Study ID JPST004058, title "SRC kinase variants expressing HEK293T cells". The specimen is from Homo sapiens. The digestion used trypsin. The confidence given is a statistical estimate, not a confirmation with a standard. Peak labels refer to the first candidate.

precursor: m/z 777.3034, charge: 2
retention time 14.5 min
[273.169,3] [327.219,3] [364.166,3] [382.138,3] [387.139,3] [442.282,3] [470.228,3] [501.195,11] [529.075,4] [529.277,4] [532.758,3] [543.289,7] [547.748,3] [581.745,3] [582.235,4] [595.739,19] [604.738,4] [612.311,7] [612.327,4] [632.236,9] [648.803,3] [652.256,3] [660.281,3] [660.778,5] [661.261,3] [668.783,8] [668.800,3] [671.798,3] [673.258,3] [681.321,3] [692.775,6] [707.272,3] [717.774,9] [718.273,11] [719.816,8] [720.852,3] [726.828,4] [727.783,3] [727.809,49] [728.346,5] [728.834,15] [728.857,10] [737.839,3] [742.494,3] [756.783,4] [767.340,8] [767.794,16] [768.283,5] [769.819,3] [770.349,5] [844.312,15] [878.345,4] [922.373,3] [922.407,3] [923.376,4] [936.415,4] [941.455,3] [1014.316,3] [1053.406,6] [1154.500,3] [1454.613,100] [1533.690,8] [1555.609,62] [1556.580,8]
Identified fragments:
- 327.219: b3
- 501.195: y4
- 543.289: b5
- 595.739: b10++
- 612.311: b6-H3PO4
- 632.236: y5
- 668.783: b12-H3PO4++
- 717.774: b12++
- 718.273: b12++ isotope
- 844.312: y7
- 922.373: b8
- 1053.406: b9
Potential peptides:
- VARTDS(ph)PDMHEDT	99%
PTMs: phosphorylation on S6
Backbone bonds with an ion: 7 of 12
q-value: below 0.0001
Protein match: DET1- and DDB1-associated protein 1 (DDA1, Q9BW61)
Location: 90-102
Organism: Homo sapiens
Measured neutral mass: 1552.592 Da
Stretches of unproven order: V1-R3, T4-D5, P7-D8, E11-D12